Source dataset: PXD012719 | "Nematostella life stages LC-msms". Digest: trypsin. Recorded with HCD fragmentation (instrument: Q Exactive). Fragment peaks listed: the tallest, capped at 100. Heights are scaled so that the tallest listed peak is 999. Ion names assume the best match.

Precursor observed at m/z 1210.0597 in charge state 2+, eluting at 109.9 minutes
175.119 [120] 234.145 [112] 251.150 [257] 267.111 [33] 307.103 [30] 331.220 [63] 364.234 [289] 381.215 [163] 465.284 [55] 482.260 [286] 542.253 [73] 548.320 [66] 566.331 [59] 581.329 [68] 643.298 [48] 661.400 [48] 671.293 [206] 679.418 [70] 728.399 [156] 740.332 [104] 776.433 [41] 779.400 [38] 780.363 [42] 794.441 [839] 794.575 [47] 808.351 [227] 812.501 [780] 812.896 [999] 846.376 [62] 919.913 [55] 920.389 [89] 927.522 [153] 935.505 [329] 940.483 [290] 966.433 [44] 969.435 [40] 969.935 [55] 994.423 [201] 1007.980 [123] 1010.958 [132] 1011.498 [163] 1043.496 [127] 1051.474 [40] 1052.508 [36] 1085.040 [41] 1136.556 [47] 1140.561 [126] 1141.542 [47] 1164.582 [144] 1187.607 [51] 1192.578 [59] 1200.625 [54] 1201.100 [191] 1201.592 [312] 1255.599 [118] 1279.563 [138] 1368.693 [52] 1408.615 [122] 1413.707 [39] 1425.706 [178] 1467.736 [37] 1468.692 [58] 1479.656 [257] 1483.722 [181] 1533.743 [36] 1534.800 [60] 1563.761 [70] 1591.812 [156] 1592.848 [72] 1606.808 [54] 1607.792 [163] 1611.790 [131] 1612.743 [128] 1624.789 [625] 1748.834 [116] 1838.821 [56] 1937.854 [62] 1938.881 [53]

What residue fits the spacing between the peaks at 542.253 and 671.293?
Delta = 129.040; match: glutamate (E) (residue mass 129.043).

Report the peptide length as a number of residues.
It contains 20 residues.

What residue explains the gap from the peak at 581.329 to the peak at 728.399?
The match is phenylalanine (F): gap 147.070, residue mass 147.068.

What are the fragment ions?
234.145 y2, 381.215 y3, 482.260 y4, 581.329 y5, 728.399 y6, 940.483 y8, 1011.498 y9, 1140.561 y10, 1255.599 y11, 1368.693 y12, 1425.706 y13, 1611.790 y14, 1748.834 y15, 1007.980 y17^2+, 1043.496 y18^2+, 542.253 b4, 671.293 b5, 808.351 b6, 994.423 b7, 1279.563 b10, 1408.615 b11, 1479.656 b12, 740.332 b12^2+, 846.376 b14^2+, 1838.821 b15, 919.913 b15^2+, 1937.854 b16, 969.435 b16^2+, 1010.958 b17-H2O^2+, 643.298 a5, 780.363 a6, 969.935 b16^2+ 13C

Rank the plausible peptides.
FWAHEHWGLDEAPDFVTFSK, probability 99%

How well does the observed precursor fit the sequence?
The theoretical value, m/z 1210.0607, yields a relative error of -0.9 ppm.

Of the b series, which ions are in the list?
b4, b5, b6, b7, b10, b11, b12, b14, b15 and b16.

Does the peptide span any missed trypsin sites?
None present.